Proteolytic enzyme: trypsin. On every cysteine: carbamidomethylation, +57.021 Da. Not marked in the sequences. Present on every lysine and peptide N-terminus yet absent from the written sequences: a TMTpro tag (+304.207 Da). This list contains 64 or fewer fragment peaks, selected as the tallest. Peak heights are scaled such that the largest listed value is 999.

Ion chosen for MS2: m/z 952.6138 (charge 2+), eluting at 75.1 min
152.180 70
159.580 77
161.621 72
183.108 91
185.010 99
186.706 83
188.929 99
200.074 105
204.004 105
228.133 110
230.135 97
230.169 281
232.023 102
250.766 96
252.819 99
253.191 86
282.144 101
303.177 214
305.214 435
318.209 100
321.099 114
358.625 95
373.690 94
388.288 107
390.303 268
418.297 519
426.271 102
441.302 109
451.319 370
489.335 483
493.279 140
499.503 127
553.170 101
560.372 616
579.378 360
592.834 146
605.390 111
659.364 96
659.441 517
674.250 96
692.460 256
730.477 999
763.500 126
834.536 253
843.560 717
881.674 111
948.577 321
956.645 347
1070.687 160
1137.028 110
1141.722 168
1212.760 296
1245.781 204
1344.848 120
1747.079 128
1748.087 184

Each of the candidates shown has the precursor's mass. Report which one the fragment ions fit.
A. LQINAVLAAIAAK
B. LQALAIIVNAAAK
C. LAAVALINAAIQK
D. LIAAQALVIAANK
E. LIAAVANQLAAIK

C; LAAVALINAAIQK. Matched ions (b and y): 4 for A, 3 for B, 18 for C, 2 for D and 3 for E.

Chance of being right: 0.99
Peak identities:
* 451.319 = y1+
* 579.378 = y2+
* 692.460 = y3+
* 763.500 = y4+
* 834.536 = y5+
* 948.577 = y6+
* 1245.781 = y9+
* 1344.848 = y10+
* 418.297 = b1+
* 489.335 = b2+
* 560.372 = b3+
* 659.441 = b4+
* 730.477 = b5+
* 843.560 = b6+
* 956.645 = b7+
* 1070.687 = b8+
* 1141.722 = b9+
* 1212.760 = b10+
* 390.303 = a1+
* 228.133 = internal IN
* 305.214 = cleaved tag